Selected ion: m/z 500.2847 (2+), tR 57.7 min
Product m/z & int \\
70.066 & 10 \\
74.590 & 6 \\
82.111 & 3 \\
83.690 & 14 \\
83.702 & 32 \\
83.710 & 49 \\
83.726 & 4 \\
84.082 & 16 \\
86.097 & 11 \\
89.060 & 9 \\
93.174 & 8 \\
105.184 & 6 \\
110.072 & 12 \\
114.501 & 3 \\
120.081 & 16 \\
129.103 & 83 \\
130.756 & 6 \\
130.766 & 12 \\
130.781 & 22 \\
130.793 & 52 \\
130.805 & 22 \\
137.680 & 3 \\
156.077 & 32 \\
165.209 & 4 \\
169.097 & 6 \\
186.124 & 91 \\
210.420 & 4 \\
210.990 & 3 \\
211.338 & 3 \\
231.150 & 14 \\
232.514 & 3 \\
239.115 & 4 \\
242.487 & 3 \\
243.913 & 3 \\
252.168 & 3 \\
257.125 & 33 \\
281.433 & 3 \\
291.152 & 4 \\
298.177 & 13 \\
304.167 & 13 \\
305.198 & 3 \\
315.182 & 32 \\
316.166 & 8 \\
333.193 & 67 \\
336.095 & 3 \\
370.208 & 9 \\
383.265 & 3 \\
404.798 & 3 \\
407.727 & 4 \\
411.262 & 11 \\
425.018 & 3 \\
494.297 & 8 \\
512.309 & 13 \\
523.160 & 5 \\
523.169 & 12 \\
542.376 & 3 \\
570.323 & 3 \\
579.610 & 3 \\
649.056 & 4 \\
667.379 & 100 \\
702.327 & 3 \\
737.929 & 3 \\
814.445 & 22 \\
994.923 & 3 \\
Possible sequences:
* GKFPSLLTH (99%)
Calculated monoisotopic mass: 998.5549 Da
Precursor error: -0.1 ppm
Share of listed intensity explained: 53%
From protein: Large ribosomal subunit protein uL1 (RPL10A, P62906)
Residues: 132-140
Species: Homo sapiens
Precursor neutral mass: 998.555 Da
Annotation: 156.077 [y1]; 257.125 [y2]; 370.208 [y3]; 570.323 [y5]; 667.379 [y6]; 814.445 [y7]; 407.727 [y7(2+)]; 186.124 [b2]; 333.193 [b3]; 239.115 [y2-18]; 169.097 [b2-17]; 315.182 [b3-18]; 316.166 [b3-17]; 305.198 [a3]; 298.177 [PSL internal]; 411.262 [PSLL internal]; 512.309 [PSLLT internal]; 70.066 [P immonium]; 84.082 [K-17 immonium]; 86.097 [L/I immonium]; 110.072 [H immonium]; 120.081 [F immonium]

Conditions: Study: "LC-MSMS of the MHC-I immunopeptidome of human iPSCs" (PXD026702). Sample origin: Homo sapiens. The study profiles MHC class I-presented peptides of human induced pluripotent stem cells to find pluripotency-associated peptides that could serve as shared tumor-specific antigens. Three iPSC lines were analysed either untreated or after interferon gamma treatment to raise MHC-I levels, each in two technical injections. The sample: strain: Fibro-iPSC; material: cells; treatment: interferon gamma; dose: 40 ng/mL; time: 72 hours; extract: MHC class I immunoprecipitation (W6/32). The peptides were not produced by a protease digestion step. Spectra were acquired on Q Exactive HF.